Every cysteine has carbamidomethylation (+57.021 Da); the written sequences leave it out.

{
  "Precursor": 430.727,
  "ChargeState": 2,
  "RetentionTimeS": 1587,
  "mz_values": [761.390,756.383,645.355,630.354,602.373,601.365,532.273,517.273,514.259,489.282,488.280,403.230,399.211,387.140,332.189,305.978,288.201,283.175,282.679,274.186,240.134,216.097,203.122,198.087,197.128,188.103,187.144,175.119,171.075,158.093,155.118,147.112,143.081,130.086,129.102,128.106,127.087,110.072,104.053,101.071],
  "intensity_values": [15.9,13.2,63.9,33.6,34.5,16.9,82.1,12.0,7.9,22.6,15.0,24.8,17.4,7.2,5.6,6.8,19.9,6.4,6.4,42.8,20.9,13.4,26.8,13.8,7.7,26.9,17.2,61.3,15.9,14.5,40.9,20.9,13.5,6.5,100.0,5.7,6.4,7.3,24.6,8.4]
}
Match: NTIEEVR
Probability correct: 99%
Also possible: none in contention
Elemental formula: C35H61N11O14; Share of listed intensity explained: 39%; Taxon: Homo sapiens; Precursor neutral mass: 859.439 Da
Identified fragments: y1-NH3+ at 158.093, y1+ at 175.119, a2+ at 188.103, b2-H2O+ at 198.087, b2+ at 216.097, y2+ at 274.186, y3+ at 403.230, y4-H2O+ at 514.259, y4+ at 532.273, y5+ at 645.355

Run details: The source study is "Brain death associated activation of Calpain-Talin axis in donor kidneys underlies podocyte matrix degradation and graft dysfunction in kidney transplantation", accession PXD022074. The sample material stems from Homo sapiens. Experimental condition: run type: fraction series; material: kidney cortex biopsy, pooled; fraction: gel slice 06. The peptides result from digestion with trypsin. Run on Q Exactive HF.